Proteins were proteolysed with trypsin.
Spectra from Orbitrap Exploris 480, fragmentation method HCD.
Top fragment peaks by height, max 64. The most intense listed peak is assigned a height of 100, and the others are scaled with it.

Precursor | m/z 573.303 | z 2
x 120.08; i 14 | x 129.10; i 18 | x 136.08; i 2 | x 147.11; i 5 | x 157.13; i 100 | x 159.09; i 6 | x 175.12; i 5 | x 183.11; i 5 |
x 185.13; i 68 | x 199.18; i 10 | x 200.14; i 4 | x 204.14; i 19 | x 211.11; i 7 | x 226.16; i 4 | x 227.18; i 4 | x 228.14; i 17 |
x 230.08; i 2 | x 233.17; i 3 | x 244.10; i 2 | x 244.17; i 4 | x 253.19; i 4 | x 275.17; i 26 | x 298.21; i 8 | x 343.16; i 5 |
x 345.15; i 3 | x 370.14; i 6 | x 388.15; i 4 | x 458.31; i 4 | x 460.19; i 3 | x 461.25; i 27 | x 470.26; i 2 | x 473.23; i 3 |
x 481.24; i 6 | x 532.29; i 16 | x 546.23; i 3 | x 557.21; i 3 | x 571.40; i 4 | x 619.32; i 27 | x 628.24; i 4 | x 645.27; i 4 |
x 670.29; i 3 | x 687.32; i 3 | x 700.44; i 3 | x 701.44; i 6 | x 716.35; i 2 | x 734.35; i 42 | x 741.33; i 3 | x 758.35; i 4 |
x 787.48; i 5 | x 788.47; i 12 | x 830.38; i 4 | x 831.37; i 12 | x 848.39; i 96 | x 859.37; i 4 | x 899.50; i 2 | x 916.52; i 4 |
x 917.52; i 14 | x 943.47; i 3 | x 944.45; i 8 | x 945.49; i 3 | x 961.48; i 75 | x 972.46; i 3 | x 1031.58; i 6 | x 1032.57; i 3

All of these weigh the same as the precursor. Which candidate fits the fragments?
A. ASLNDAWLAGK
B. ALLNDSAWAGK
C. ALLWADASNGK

(B)
Matched b and y fragment ions: 4 for A, 12 for B and 7 for C.

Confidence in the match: high, 99%
Interpreted peaks:
157.13 → a2
848.39 → y8
961.48 → y9
185.13 → b2
734.35 → y7
461.25 → y4
619.32 → y6
275.17 → y3
204.14 → y2
129.10 → y1-H2O
532.29 → y5
831.37 → y8-NH3
199.18 → LL-CO internal
944.45 → y9-NH3
298.21 → b3
159.09 → imm. W
481.24 → y9++
343.16 → LND internal
147.11 → y1
388.15 → NDSA internal
227.18 → LL internal
830.38 → y8-H2O
460.19 → DSAW internal
943.47 → y9-H2O
230.08 → ND internal
Probably co-isolated: LNESELALVR/2 at m/z 572.33, with y1 175.12, b2 228.14, y4 458.31, y5 571.40, y6 700.44, y8 916.52